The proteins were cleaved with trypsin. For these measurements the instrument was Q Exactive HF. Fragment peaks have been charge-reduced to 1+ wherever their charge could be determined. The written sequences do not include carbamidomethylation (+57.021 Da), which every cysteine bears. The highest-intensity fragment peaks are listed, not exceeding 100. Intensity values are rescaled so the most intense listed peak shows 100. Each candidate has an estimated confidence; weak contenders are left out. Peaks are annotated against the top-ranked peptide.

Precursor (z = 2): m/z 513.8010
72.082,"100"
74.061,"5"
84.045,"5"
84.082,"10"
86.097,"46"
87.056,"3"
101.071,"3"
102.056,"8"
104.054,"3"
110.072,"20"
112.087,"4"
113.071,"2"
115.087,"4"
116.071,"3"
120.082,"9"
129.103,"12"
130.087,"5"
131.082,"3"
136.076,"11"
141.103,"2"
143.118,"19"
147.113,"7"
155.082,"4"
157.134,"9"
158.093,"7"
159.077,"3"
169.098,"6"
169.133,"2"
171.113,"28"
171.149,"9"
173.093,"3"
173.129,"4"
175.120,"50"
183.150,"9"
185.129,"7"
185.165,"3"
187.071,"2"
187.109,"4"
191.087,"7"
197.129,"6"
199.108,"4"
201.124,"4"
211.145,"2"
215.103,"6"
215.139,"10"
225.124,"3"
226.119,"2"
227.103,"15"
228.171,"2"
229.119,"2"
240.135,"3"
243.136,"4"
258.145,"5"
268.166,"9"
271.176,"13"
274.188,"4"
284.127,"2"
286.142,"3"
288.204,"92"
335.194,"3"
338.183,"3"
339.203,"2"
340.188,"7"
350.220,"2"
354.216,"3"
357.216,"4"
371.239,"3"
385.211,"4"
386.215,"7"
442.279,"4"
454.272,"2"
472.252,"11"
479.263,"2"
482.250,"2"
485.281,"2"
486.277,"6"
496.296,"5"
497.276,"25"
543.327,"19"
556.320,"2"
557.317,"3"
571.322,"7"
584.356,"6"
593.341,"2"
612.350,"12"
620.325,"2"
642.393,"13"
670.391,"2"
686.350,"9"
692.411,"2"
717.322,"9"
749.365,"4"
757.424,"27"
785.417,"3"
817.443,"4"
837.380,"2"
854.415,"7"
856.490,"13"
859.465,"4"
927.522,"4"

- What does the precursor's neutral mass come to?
  1025.587 Da, where the mass equals 2 times (m/z − 1.00728).

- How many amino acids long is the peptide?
  Length: 10 residues.

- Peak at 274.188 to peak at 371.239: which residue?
  Gap of 97.051 observed, consistent with residue mass 97.053 for proline (P).

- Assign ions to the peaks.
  [(175.120, "y1 +R"), (274.188, "y2 +V"), (371.239, "y3 +P"), (442.279, "y4 +A"), (543.327, "y5 +T"), (642.393, "y6 +V"), (757.424, "y7 +D"), (856.490, "y8 +V"), (927.522, "y9 +A"), (171.113, "b2 +VA"), (385.211, "b4 +VD"), (158.093, "y1-17"), (354.216, "y3-17"), (143.118, "a2"), (357.216, "a4"), (268.166, "int APV"), (286.142, "int AVD"), (72.082, "imm. V"), (74.061, "imm. T"), (112.087, "imm. R-17")]

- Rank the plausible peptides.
  VAVDVTAPVR
Certainty: 0.99
Other contenders: none

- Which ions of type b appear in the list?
  b2 and b4.

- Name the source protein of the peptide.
  General stress protein 16U (yceD12, A0ABY3Z8U2), residues 17 to 26.

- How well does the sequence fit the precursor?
  Since the calculated m/z is 513.8007, the error works out to +0.5 ppm.

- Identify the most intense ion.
  m/z: 72.082 | Ion: imm. V | Description: the immonium ion of valine